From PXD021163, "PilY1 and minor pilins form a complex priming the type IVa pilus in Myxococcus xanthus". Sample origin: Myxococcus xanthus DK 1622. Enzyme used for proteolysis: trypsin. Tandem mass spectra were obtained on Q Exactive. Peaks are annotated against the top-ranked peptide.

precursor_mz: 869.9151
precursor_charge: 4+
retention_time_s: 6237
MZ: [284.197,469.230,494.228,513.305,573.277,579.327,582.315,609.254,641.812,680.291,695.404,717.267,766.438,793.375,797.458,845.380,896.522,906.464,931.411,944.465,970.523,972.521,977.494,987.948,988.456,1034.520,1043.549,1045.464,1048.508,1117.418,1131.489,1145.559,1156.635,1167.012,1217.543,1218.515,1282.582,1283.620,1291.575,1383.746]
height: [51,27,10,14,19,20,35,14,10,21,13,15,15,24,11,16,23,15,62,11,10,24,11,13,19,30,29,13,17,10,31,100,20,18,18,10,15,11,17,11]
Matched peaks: y_5+ = 579.33, y_10+ = 1048.51, y_11+ +P = 1145.56, y_11++ = 573.28, y_12++ +H = 641.81, y_15++ +FME = 845.38, y_17++ +GD = 931.41, y_18++ +I = 987.95, y_19++ +D = 1045.46, y_21++ +GN(deam) = 1131.49, y_22++ +A = 1167.01, y_23++ +T = 1217.54, b_3+ +AVL = 284.20, b_9+ = 797.46, b_10+ +V = 896.52, y_18++ isotope = 988.46
Shortlist: {"AVLLTGAGNVFTAGN(deam)DIGDFMEHPPAGEDSAVFR": "85%"}
Formula: C153H230N40O51S
Theoretical neutral mass: 3475.6354 Da
Error: -1.2 ppm
Bond coverage: 14 of 33
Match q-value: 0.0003
Protein: Enoyl-CoA hydratase/isomerase family protein (MXAN_7157, Q1CWF3)
Residues the ladder does not order: A1-L3, L4-N9, G14-N15, G18-D19, F20-E22, P25-D29, S30-R34